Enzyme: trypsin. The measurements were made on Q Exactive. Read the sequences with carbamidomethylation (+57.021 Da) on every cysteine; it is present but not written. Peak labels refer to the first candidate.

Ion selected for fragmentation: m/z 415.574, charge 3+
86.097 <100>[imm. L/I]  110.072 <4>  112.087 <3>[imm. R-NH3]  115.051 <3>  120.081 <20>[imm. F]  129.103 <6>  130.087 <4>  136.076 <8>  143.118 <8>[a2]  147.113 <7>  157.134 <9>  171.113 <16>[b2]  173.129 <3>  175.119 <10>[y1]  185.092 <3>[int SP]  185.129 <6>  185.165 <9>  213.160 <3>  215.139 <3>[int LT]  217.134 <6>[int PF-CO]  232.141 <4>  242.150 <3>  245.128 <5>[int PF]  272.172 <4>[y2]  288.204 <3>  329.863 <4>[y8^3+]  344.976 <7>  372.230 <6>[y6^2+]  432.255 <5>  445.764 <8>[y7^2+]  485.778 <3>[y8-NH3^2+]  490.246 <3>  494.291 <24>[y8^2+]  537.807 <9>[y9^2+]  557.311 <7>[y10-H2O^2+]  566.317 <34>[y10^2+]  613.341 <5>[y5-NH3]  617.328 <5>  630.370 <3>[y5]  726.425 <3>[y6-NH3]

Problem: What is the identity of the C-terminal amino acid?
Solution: Arginine [R].

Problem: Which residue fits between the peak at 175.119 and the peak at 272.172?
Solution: A difference of 97.053 is observed; it matches proline (P), residue mass 97.053.

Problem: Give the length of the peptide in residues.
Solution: A total of 11 residues.

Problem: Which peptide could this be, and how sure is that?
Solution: IGSPFLTTRPR
Confidence: secure
Lower-ranked matches: none close